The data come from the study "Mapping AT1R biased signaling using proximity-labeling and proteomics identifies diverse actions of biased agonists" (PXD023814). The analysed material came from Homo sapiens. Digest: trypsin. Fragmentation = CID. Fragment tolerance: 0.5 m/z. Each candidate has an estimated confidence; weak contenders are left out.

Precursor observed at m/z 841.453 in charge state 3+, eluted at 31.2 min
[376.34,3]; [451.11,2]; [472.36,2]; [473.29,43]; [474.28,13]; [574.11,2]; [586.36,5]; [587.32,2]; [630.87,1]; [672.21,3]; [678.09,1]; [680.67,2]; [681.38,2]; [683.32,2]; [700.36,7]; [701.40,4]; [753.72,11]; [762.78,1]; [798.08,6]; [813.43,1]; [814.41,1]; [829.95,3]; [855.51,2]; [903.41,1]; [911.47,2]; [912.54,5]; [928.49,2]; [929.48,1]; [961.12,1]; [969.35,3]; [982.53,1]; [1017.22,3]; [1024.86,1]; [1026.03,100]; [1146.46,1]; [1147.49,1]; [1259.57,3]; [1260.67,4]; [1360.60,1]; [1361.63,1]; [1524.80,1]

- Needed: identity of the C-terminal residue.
  Lysine (K).

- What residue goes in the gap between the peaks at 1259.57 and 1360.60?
  A difference of 101.03 is observed; it matches threonine (T), residue mass 101.05.

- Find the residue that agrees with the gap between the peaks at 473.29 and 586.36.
  The two peaks differ by 113.07; this matches leucine or isoleucine (L/I), residue mass 113.08.

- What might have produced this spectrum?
  - (tmt)-EITQDTNDITYADLNLPK(tmt): 99%

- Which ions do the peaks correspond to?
  376.34 y1, 473.29 y2, 586.36 y3, 700.36 y4, 1026.03 y16²⁺, 701.40 b4, 1146.46 b8, 1259.57 b9, 1360.60 b10, 798.08 b12²⁺, 753.72 b11-H2O²⁺ or b11-NH3²⁺, 474.28 y2 13C, 587.32 y3 13C

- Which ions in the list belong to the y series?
  y1, y2, y3, y4 and y16.

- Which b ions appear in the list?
  b4, b8, b9, b10 and b12.

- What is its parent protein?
  Tyrosine-protein phosphatase non-receptor type substrate 1 (SIRPA, P78324), residues 419 to 436.